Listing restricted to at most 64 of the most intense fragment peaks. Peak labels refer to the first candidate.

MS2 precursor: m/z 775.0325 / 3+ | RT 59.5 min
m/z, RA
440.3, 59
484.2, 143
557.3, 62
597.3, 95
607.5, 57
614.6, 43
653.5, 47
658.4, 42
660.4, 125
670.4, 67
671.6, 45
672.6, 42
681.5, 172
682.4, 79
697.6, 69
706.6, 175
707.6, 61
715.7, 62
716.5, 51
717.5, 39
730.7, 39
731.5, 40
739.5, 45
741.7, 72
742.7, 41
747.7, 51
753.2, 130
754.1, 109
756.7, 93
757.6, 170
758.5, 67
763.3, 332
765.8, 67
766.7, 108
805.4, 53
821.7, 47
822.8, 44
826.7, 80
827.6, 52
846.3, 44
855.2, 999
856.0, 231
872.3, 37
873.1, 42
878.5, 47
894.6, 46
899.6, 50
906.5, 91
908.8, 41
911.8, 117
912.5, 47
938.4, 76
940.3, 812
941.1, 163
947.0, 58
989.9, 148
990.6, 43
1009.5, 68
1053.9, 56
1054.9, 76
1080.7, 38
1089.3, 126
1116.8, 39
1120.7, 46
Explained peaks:
y10^2	660.4
y12^2	753.2
y13^2	826.7
y14^2	855.2
y15^2	911.8
y16^2	940.3
y17^2	989.9
b19^2	1089.3
b5-H2O	484.2
b6-H2O	597.3
Match: ESEVGIGFNAYKEEYVDM(ox)VK
Estimated probability: 99%
Monoisotopic mass: 2322.0726 Da | Intensity explained: 41% | Taxon: Butyrivibrio fibrisolvens | Precursor neutral mass: 2322.076 Da | Residues the ladder does not order: E1-E3, N9-A10, Y11-V19

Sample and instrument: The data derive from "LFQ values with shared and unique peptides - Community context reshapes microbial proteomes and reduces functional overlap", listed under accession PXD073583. Conditions of this sample: medium: YCFA medium. The peptides result from digestion with trypsin. Peptide fragmentation: CID. MS2 resolution: low (0.5 m/z tolerance).